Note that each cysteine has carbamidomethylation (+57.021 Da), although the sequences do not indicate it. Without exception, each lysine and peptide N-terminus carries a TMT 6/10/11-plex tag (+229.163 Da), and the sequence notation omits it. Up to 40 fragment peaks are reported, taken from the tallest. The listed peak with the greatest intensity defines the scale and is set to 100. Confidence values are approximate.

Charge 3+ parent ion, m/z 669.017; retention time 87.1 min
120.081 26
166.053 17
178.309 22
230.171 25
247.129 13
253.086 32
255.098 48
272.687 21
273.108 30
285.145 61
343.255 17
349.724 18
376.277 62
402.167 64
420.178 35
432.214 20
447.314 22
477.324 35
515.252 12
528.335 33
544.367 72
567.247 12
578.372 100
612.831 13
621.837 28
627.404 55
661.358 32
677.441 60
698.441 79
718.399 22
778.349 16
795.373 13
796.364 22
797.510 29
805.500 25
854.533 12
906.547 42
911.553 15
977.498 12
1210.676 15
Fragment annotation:
mz,ion
698.441,b(5)
627.404,b(4)
528.335,b(3)
253.086,y(2)
797.510,b(6)
120.081,immonium F
230.171,cleaved tag
166.053,y(1)
343.255,b(1)
778.349,y(7)-NH3
1210.676,b(12)
911.553,b(8)
795.373,y(7)
854.533,b(7)
Top candidate: IGQVAVGGAGGNPFLGQSM[+15.9949] (prob. 0.99)
PTMs: oxidation on M19
Molecular formula: C84[13C]4H142N23[15N]O27S
Monoisotopic mass: 2004.0302 Da
Intensity explained: 30%
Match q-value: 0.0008
Cleavage: one end was not made by the enzyme
Order not fixed by the main ion series: G2-Q3, A9-N12, P13-Q17

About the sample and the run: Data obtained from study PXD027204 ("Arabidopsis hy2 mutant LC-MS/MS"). The sample was obtained from Arabidopsis thaliana. Experimental condition: strain: Col-4; material: seedlings; genotype: wild type; medium: half-strength Murashige and Skoog, 1% sucrose, agar; fraction: 5. Enzyme: trypsin. The instrument in this experiment was Orbitrap Fusion Lumos; ions were fragmented by HCD.